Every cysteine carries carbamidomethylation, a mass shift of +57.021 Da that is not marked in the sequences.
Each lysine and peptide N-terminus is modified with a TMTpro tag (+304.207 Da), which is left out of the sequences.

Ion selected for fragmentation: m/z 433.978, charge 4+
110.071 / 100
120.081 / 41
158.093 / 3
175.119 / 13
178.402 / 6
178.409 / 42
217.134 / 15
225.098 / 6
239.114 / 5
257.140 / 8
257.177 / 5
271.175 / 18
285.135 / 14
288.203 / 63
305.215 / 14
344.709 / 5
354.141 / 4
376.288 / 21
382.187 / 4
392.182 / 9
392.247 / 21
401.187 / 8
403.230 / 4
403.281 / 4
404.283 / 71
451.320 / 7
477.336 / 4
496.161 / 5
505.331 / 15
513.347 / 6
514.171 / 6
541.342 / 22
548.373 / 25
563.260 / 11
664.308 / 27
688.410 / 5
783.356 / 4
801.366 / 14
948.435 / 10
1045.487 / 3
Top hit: VHFPFHTCDLR
Match confidence: very high, 99%
PTMs: only the fixed ones
Matched intensity: 76%
Backbone bonds with an ion: 10 of 10
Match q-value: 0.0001
Order not shown by the fragments: none
Annotated peaks:
* 110.071 = immonium H
* 120.081 = immonium F
* 158.093 = y1-NH3
* 175.119 = y1
* 239.114 = internal-HT
* 257.140 = internal-HF-CO
* 271.175 = b2++
* 285.135 = internal-HF
* 288.203 = y2
* 305.215 = cleaved tag
* 344.709 = b3++
* 376.288 = a1
* 382.187 = internal-HFP
* 392.182 = y6-H2O++
* 401.187 = y6++
* 403.230 = y3
* 404.283 = b1
* 513.347 = a2
* 514.171 = internal-HTCD
* 541.342 = b2
* 563.260 = y4
* 664.308 = y5
* 688.410 = b3
* 783.356 = y6-H2O
* 801.366 = y6
* 948.435 = y7
* 1045.487 = y8

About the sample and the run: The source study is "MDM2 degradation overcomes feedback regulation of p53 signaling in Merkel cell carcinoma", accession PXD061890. organism=Homo sapiens. The protein sample was treated with trypsin for digestion. Instrument and fragmentation method: Orbitrap Fusion Lumos, HCD.